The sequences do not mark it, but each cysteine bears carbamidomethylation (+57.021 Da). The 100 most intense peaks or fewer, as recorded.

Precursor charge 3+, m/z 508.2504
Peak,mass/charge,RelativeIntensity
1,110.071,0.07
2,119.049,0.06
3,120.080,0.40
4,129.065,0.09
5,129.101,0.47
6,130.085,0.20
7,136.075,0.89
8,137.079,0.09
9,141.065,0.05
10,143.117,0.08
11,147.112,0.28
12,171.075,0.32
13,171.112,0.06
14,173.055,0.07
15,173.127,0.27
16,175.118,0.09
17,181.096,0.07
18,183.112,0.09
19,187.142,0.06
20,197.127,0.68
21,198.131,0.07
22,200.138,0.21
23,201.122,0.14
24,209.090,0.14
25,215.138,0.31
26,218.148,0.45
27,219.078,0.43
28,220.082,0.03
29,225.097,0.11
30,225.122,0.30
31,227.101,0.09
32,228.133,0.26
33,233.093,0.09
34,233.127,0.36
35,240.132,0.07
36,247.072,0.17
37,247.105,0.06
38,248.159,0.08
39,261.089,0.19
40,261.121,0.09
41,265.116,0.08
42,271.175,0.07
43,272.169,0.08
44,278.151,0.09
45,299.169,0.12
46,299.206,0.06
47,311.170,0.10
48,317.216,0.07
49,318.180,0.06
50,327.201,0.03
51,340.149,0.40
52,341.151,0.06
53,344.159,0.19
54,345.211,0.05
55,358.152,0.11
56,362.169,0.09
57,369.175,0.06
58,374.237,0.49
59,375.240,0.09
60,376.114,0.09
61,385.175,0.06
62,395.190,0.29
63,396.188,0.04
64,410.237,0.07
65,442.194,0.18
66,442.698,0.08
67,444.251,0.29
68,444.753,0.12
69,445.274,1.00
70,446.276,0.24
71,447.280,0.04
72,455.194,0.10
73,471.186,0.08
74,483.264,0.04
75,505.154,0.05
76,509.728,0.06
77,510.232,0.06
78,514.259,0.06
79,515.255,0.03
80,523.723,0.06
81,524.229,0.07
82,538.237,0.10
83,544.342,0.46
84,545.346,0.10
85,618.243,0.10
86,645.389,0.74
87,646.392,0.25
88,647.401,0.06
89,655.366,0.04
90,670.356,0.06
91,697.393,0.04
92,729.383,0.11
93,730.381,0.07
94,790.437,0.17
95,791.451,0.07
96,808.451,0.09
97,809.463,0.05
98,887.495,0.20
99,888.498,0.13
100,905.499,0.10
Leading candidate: ELDMEPYTVAGVAK
ID confidence: high
Modified residues: none
Molecular formula: C67H107N15O23S
Monoisotopic mass: 1521.7385 Da
Mass error: -6.0 ppm
Protein: Ubiquitin carboxyl-terminal hydrolase 9X (USP9X, Q93008)
Residues: 1821-1834
Taxon: Homo sapiens
Residues whose order the peaks leave open: E1-E5
Peaks accounted for:
129.065	internal AG
129.101	y1-H2O+
130.085	y1-NH3+
136.075	immonium Y
137.079	immonium Y isotope
143.117	internal VA-CO
147.112	y1+
171.112	internal VA
200.138	y2-H2O+
201.122	y2-NH3+
209.090	internal EP-H2O
215.138	a2+
218.148	y2+
219.078	internal DM-CO
220.082	internal DM-CO isotope
225.122	b2-H2O+
227.101	internal EP
228.133	internal VAG
233.093	internal ME-CO
233.127	internal PY-CO
247.072	internal DM
247.105	internal YT-H2O
261.089	internal ME
261.121	internal PY
265.116	internal YT
299.169	internal AGVA
299.206	y3-H2O+
317.216	y3+
327.201	internal VAGV
340.149	b3-H2O+
341.151	b3-H2O+ isotope
344.159	internal PYT-H2O
362.169	internal PYT
374.237	y4+
375.240	y4+ isotope
376.114	internal DME
444.251	y9-H2O++
444.753	y9-H2O++ isotope
445.274	y5+
446.276	y5+ isotope
447.280	y5+ 2nd isotope
471.186	b4-H2O+
544.342	y6+
545.346	y6+ isotope
618.243	b5+
645.389	y7+
646.392	y7+ isotope
647.401	y7+ 2nd isotope
790.437	y8-H2O+
808.451	y8+
887.495	y9-H2O+
888.498	y9-H2O+ isotope
905.499	y9+

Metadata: The biological material was derived from Homo sapiens. Digestion protease: trypsin. Fragmented using HCD.